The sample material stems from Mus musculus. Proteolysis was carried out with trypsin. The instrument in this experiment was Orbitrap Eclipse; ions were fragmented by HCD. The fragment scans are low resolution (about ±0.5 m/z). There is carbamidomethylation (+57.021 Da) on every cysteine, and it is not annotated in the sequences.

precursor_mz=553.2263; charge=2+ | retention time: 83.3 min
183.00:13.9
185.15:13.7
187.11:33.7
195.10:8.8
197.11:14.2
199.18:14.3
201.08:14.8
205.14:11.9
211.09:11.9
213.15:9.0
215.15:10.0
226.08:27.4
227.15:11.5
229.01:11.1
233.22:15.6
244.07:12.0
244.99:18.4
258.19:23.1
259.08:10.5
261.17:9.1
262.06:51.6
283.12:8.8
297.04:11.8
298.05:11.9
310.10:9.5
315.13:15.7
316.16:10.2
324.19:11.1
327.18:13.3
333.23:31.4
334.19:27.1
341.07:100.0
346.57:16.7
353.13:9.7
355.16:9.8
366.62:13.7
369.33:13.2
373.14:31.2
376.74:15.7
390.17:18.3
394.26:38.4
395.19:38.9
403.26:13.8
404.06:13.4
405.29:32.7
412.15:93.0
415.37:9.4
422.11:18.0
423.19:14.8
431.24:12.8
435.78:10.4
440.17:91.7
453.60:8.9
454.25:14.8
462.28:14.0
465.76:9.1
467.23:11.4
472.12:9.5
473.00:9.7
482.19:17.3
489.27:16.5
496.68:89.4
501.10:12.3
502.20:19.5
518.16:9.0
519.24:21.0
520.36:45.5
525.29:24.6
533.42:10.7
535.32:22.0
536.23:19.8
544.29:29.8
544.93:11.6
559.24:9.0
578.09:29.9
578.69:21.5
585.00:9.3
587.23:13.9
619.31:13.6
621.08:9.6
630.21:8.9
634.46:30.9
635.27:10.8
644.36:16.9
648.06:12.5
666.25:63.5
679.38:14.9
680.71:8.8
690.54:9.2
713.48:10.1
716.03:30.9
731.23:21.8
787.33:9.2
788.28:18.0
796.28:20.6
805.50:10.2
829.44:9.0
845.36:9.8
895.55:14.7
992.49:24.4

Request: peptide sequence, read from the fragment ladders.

The precursor, m/z 553.2263 with charge state 2+, has neutral mass 1104.438 Da.

The y ladder begins at 19.018 (water plus a proton) and is read from the C-terminus:
y2 262.06: +243.04 = a gap (could be D + K/Q, or E + N, or G + W, or R + S, in either order)
y3 333.23: +71.17 = A
y4 462.28: +129.05 = E
y5 519.24: +56.96 = G
y6 666.25: +147.01 = F
From: last y ion; to: whole peptide (MH+); difference: 439.20 = a gap, left open

Beginning at a proton (1.007), read the b ions from the N-terminus:
b2 226.08: +225.07 = a gap (could be K/Q + P, in either order)
b3 341.07: +114.99 = D
b4 440.17: +99.10 = V
b5 587.23: +147.06 = F

The steps fix [gap 225.07]DVFGEA[gap 243.04], where a mass stands for residues that they leave open.

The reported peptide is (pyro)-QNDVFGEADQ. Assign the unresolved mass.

(pyro)-QN weighs 225.075, for the gap of 225.07.
DQ weighs 243.086, for the gap of 243.04.
The whole peptide comes to 1104.436 Da, against 1104.438 measured.

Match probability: 99%
Peak annotations:
* 226.08 = b2
* 244.07 = y2-H2O
* 262.06 = y2
* 315.13 = y3-H2O
* 333.23 = y3
* 341.07 = b3
* 412.15 = a4
* 422.11 = b4-H2O
* 440.17 = b4
* 462.28 = y4
* 502.20 = y5-NH3
* 519.24 = y5
* 544.29 = precursor-H2O(2+)
* 587.23 = b5
* 666.25 = y6